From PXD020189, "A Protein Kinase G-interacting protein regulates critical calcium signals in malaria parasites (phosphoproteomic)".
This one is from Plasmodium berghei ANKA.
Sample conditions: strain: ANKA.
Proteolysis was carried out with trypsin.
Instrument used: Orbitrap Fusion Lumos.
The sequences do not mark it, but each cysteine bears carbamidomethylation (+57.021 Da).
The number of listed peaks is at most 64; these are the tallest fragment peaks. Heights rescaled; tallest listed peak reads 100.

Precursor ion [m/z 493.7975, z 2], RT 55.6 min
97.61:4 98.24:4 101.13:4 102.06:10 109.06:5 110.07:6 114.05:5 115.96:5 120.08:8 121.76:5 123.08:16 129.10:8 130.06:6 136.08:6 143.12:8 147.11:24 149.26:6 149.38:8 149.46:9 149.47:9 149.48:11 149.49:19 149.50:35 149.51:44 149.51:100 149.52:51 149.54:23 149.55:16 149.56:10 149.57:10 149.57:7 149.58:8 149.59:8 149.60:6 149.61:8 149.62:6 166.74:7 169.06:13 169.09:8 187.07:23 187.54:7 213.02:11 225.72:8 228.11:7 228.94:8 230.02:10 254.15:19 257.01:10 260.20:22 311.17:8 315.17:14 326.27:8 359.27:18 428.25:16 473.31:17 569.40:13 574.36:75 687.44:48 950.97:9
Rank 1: EGIITNVLK (99%)
Modified residues: none
Calculated monoisotopic mass: 985.5808 Da
Error: -0.4 ppm
Cleavages seen: 7 of 8
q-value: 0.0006
From protein: Gamma-tubulin complex component, putative (PBANKA_1317100, A0A509AN96)
Position in protein: 1474-1482
Taxon: Plasmodium berghei
Neutral mass: 985.580 Da
Order taken from the database: E1-G2
Fragment assignments:
ion	m/z
y1	147.11
y2	260.20
y3	359.27
y4	473.31
y5	574.36
y6	687.44
b2	187.07
y1-H2O	129.10
b2-H2O	169.06
a1	102.06
TNV internal	315.17
ITNV internal	428.25